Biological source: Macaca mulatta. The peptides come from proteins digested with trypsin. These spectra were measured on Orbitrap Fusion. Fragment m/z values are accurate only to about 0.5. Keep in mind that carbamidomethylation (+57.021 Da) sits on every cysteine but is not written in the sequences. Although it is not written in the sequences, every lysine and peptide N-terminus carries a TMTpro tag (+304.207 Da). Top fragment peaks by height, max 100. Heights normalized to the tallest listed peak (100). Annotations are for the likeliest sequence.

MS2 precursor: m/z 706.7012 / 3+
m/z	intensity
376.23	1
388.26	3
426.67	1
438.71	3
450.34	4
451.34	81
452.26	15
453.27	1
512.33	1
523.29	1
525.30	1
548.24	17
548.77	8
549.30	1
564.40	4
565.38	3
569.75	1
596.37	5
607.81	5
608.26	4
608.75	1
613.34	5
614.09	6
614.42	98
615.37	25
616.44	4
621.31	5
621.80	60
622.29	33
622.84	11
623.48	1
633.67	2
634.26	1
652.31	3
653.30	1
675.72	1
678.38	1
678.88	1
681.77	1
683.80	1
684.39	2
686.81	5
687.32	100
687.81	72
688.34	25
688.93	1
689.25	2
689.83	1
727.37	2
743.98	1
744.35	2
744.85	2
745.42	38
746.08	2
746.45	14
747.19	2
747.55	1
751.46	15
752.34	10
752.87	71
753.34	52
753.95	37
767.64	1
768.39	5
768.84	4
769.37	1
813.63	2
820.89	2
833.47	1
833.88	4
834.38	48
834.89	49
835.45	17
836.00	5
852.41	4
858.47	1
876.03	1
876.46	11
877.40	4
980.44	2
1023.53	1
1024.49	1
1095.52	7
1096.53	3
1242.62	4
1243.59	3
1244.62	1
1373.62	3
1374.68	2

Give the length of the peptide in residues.
12 residues in total.

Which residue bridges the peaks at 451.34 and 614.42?
A gap of 163.08 fits tyrosine (Y), residue mass 163.06.

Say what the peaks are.
y1+ +K 451.34; y2+ +Y 614.42; y3+ +M 745.42; y4+ +M 876.46; y4++ 438.71; y8++ 684.39; b3+ +AFE 652.31; b4+ +V 751.46; b5+ +T 852.41; b7+ +QD 1095.52; b7++ 548.24; b8+ +F 1242.62; b8++ 621.80; b9+ +M 1373.62; b9++ 687.32; b10++ +M 752.87; b11++ +Y 834.89; y2-H2O+ 596.37; y1+ 13C 452.26; y2+ 13C 615.37; b3+ 13C 653.30; y4+ 13C 877.40; b7+ 13C 1096.53; b8+ 13C 1243.59; b9+ 13C 1374.68

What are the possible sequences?
* AFEVTQDFMMYK [0.99]

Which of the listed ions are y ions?
y1, y2, y3, y4 and y8.